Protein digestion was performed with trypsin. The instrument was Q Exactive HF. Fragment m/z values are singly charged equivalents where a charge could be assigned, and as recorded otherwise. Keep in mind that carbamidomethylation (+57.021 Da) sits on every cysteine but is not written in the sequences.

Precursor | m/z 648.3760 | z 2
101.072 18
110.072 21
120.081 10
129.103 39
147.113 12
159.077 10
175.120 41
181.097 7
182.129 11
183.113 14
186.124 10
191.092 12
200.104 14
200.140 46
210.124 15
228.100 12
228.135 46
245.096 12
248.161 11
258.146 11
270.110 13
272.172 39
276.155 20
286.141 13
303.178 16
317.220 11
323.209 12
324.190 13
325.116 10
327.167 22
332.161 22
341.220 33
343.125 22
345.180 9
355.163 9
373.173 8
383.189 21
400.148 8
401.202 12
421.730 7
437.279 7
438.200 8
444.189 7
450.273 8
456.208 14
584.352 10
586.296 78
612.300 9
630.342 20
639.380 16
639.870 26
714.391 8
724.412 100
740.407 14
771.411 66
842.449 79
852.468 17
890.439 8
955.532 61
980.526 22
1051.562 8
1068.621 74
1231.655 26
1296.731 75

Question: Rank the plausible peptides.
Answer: QVLLAGKPGEQR
Confidence in the match: firm, 99%

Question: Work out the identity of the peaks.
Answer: 101.072: a1 | 175.120: y1 | 186.124: GK internal | 200.140: a2 | 210.124: b2-H2O | 228.135: b2 | 303.178: y2 | 323.209: b3-H2O | 324.190: b3-NH3 | 341.220: b3 | 421.730: y8++ | 437.279: b4-NH3 | 584.352: y11++ | 586.296: y5 | 639.870: precursor-NH3++ | 714.391: y6 | 771.411: y7 | 842.449: y8 | 955.532: y9 | 1068.621: y10

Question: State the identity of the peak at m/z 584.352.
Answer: m/z 584.352 corresponds to y11++, i.e. the last 11 residues (VLLAGKPGEQR), charge 2+.

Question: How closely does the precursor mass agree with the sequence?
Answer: Calc. m/z 648.3751, error +1.3 ppm.

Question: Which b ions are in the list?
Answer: b2 and b3.